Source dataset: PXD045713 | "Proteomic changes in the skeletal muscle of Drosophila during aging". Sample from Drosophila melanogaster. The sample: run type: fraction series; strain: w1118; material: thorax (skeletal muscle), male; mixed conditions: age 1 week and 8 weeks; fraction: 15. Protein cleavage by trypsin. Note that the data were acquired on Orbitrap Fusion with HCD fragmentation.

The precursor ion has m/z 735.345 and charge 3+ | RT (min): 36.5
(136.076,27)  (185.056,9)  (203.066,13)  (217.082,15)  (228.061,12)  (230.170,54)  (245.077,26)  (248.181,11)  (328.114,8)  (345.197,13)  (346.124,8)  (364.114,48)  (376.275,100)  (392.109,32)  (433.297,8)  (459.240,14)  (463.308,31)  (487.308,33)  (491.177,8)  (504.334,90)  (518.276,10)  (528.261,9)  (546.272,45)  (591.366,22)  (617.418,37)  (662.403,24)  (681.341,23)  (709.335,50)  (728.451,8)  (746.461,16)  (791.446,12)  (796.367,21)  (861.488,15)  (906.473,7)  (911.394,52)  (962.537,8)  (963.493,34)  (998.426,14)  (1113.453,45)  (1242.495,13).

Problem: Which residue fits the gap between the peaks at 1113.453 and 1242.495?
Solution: A residue mass of 129.043, that of glutamate (E), matches the observed gap of 129.042.

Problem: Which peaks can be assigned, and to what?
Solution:
136.076	Imm-Y
185.056	internal SD-H2O
203.066	internal SD
217.082	internal TD
230.170	intact tag
245.077	internal DE
328.114	internal DET-H2O
345.197	b1
346.124	internal DET
376.275	y1
459.240	b2
487.308	y2-NH3
504.334	y2
518.276	a3
528.261	b3-H2O
546.272	b3
617.418	y3
681.341	a4
709.335	b4
728.451	y4-H2O
746.461	y4
796.367	b5
861.488	y5
911.394	b6
962.537	y6
998.426	b7
1113.453	b8
1242.495	b9

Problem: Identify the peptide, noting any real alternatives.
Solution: [TMT6plex]-DNSYSDSDETDELQK[TMT6plex]
Assignment confidence: very high

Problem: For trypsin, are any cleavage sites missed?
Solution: No.